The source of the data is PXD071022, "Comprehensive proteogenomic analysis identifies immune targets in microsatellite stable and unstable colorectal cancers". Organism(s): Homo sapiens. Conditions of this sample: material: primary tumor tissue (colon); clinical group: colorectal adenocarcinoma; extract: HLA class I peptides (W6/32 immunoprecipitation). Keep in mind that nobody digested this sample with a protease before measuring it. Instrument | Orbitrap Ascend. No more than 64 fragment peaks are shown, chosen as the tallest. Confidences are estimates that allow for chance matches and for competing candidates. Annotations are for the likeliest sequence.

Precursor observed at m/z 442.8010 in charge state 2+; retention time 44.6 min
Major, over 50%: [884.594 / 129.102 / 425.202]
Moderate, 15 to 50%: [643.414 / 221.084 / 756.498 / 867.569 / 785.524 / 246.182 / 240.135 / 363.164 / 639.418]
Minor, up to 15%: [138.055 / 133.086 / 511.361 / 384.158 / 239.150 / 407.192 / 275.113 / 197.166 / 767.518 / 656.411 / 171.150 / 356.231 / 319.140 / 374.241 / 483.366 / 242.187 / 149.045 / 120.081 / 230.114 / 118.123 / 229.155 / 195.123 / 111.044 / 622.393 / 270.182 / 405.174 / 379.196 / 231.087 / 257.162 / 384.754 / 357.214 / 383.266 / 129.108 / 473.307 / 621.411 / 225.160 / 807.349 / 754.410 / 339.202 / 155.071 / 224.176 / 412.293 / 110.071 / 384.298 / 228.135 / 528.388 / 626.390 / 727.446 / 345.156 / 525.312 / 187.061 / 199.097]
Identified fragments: y2 = 246.182 | y3 = 374.241 | y4 = 473.307 | y6 = 643.414 | y7 = 756.498 | b2 = 242.187 | b4 = 412.293 | b5 = 511.361 | b6 = 639.418 | b7 = 767.518 | y2-NH3 = 229.155 | y3-H2O = 356.231 | y3-NH3 = 357.214 | y6-NH3 = 626.390 | b2-H2O = 224.176 | b2-NH3 = 225.160 | b6-H2O = 621.411 | b6-NH3 = 622.393 | a4 = 384.298 | a5 = 483.366 | p = 884.594 | GLV internal = 270.182 | LGLV internal = 383.266
Best hit: KLGLVQKV [99%]
Chemical formula: C41H77N11O10 | Monoisotopic mass: 883.5855 Da | Matched intensity: 39% | Backbone bonds with an ion: 6 of 7 | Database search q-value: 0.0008 | Protein match: Ubiquitin carboxyl-terminal hydrolase 3 (USP3, Q9Y6I4) | Organism: Homo sapiens | Observed mass: 883.587 Da | Order not shown by the fragments: G3-L4